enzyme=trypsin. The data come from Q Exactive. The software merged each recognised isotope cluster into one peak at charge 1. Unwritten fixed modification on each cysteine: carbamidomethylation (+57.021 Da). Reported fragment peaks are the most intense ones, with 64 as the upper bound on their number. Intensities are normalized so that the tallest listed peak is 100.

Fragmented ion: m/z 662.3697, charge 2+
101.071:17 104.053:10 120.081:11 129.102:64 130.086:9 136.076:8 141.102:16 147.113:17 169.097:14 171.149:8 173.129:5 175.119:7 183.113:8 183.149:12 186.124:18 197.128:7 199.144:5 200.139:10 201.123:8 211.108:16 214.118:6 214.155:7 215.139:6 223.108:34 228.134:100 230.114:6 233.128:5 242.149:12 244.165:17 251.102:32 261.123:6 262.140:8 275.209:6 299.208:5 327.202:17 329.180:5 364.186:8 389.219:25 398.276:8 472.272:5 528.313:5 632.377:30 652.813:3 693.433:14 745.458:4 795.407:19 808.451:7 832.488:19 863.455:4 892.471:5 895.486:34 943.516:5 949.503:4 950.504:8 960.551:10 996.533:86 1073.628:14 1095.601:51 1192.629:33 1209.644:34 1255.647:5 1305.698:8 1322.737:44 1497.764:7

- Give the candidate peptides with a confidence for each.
  SYLQSLPYKPK (firm, 99%)

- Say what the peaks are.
  129.102 (y1-H2O), 223.108 (a2), 251.102 (b2), 632.377 (y5), 389.219 (internal PYK), 832.488 (y7), 244.165 (y2), 101.071 (Q immonium), 147.113 (y1), 1073.628 (y9), 960.551 (y8), 130.086 (y1-NH3), 364.186 (b3), 136.076 (Y immonium), 528.313 (y9-H2O++), 329.180 (internal LQS), 943.516 (y8-NH3), 745.458 (y6)
Another precursor seems to contribute: INVTSDFGTLKK, 2+, precursor 661.87. Ions: 228.134 (b2), 275.209 (y2), 327.202 (b3), 693.433 (y6), 808.451 (y7), 895.486 (y8), 996.533 (y9), 1095.601 (y10), 1209.644 (y11)